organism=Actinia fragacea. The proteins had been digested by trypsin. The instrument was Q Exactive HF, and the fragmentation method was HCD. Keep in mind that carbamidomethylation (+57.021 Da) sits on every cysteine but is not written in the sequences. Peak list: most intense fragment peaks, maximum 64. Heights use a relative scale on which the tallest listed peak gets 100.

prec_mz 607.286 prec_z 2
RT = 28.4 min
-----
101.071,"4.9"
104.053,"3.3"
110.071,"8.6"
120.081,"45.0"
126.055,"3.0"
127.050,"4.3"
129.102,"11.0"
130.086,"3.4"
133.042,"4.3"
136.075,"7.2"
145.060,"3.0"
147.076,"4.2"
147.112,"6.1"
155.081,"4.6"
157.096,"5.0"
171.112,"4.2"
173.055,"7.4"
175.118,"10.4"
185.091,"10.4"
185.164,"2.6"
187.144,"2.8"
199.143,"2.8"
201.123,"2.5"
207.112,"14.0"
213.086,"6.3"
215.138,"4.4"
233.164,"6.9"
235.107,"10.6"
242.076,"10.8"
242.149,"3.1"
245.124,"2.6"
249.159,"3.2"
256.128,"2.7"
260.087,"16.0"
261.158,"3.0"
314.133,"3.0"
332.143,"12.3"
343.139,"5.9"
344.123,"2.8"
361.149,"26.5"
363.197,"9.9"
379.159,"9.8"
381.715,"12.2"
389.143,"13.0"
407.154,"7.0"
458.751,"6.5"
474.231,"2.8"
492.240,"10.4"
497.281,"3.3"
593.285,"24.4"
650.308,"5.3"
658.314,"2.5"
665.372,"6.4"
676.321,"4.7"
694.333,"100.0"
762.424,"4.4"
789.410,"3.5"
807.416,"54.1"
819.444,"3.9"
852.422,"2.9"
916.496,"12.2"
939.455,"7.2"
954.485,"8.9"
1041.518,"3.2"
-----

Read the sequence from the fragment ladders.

Neutral precursor mass: 1212.557 Da, from m/z 607.286 at charge 2+.

Series: y; read from: C-terminus; start: water plus a proton (19.018):
y1 175.118: +156.100 = R
y3 363.197: +188.079 = possibly G + M, or S + T
y4 492.240: +129.043 = E
y5 593.285: +101.045 = T
y6 694.333: +101.048 = T
y7 807.416: +113.083 = L/I
y8 954.485: +147.069 = F
y9 1041.518: +87.033 = S
Remaining mass between the last y ion and MH+: 172.05 = possibly D + G

In the b series, reading runs from the N-terminus and begins at a proton (1.007):
b2 173.055: +172.048 = possibly D + G
b3 260.087: +87.032 = S
b4 407.154: +147.067 = F

Reading, N- to C-terminus: {172.048}SFLTTE{188.079}R (unresolved stretches are given as masses). I and L are not distinguished.

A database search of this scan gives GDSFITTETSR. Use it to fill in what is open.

- GD: calculated 172.048, observed 172.048
- TS: calculated 188.080, observed 188.079
Peptide mass: 1212.562 Da (calculated).

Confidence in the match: near certain
Peak assignments:
m/z 120.081: imm F
m/z 145.060: a2
m/z 173.055: b2
m/z 175.118: y1
m/z 187.144: int(IT-CO)
m/z 207.112: int(SF-CO)
m/z 215.138: int(IT)
m/z 233.164: int(FI-CO)
m/z 235.107: int(SF)
m/z 242.076: b3-H2O
m/z 245.124: y2-NH3
m/z 260.087: b3
m/z 261.158: int(FI)
m/z 314.133: int(TTE-H2O)
m/z 332.143: int(TTE)
m/z 363.197: y3
m/z 379.159: a4
m/z 389.143: b4-H2O
m/z 407.154: b4
m/z 474.231: y4-H2O
m/z 492.240: y4
m/z 593.285: y5
m/z 676.321: y6-H2O
m/z 694.333: y6
m/z 789.410: y7-H2O
m/z 807.416: y7
m/z 954.485: y8
m/z 1041.518: y9